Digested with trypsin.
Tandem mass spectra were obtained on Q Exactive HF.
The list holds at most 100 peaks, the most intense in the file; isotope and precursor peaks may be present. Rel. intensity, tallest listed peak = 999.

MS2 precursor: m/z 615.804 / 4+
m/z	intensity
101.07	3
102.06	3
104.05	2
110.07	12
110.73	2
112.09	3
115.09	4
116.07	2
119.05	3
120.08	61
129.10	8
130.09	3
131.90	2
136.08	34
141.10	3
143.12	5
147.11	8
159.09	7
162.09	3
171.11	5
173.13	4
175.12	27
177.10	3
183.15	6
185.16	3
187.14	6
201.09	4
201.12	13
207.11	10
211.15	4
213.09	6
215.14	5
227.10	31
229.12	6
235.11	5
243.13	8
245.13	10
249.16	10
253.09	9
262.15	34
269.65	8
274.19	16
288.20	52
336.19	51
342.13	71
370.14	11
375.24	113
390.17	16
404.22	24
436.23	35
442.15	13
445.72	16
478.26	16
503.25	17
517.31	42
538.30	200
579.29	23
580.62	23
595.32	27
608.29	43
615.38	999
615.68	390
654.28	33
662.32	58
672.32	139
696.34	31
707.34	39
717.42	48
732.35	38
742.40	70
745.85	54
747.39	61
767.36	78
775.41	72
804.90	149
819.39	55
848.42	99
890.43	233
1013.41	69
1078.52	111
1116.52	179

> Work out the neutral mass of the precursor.
From (m/z − 1.00728) × 4 we get 2459.187 Da.

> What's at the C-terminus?
R, arginine.

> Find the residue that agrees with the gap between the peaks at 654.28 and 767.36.
The observed gap, 113.08, agrees with the residue mass of leucine or isoleucine (L/I), 113.08.

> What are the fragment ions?
101.07 Q immonium | 110.07 H immonium | 112.09 R-NH3 immonium | 120.08 F immonium | 136.08 Y immonium | 175.12 y1+ | 245.13 y2-NH3+ | 262.15 y2+ | 269.65 y4++ | 375.24 y3+ | 538.30 y4+ | 608.29 b11++ | 654.28 b6+ | 672.32 b12++ | 745.85 b13++ | 767.36 b7+ | 1078.52 b10+

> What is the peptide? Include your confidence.
SNSLHDLPDVHQFLDGFYLSR (confidence 99%)

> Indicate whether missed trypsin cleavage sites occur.
No site was missed.